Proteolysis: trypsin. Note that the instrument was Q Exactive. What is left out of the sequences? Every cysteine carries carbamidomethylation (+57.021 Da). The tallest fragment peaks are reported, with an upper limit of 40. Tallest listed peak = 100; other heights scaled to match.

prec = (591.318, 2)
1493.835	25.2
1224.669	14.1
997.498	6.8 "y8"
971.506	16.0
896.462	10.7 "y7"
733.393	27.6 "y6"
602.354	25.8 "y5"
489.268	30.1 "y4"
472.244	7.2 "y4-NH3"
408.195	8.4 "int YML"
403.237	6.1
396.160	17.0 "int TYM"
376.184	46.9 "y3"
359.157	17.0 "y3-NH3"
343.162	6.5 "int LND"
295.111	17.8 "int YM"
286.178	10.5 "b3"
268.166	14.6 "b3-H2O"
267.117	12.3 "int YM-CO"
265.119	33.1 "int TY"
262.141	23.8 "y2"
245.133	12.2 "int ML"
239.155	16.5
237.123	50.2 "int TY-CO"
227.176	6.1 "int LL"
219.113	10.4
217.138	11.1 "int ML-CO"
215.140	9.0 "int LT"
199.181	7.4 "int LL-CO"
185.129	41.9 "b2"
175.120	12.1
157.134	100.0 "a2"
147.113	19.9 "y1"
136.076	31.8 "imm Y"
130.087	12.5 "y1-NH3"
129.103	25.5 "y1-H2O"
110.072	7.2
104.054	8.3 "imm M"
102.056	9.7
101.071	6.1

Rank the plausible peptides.
1. ALTYMLLNDK - 0.99

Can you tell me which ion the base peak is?
The annotation at m/z 157.134 is a2, which stands for the first 2 residues (AL), charge 1+, minus CO.